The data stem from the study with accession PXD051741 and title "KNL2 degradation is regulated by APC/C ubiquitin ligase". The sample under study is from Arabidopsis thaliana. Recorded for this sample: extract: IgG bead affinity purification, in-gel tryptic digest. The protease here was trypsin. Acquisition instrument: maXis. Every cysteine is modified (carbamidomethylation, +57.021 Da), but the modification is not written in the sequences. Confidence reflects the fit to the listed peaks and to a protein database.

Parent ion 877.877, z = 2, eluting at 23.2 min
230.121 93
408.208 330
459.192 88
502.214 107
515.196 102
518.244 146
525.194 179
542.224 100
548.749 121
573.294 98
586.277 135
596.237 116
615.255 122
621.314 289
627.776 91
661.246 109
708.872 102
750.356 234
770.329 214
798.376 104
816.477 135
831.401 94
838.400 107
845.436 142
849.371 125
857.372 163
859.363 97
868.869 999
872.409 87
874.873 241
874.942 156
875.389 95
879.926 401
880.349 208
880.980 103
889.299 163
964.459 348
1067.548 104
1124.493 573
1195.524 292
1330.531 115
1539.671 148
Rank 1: QSGGETACDVENVSSSK (prob. 99%)
Modifications: only the fixed ones | Molecular formula: C67H111N21O32S | Calculated mass: 1753.7425 Da | Matched intensity: 50% | Precursor neutral mass: 1753.739 Da | Order not fixed by the main ion series: Q1-S2, G3-E5, D9-V10, N12-V13, S14-K17
Explained peaks: 408.208 (y4+); 621.314 (y6+ +NV); 750.356 (y7+ +E); 964.459 (y9+ +DV); 1124.493 (y10+ +C); 1195.524 (y11+ +A); 1539.671 (y15+); 770.329 (y15++); 459.192 (b5+); 542.224 (b6-H2O+); 889.299 (b9-NH3+); 1330.531 (b13-NH3+); 868.869 (prec-H2O++)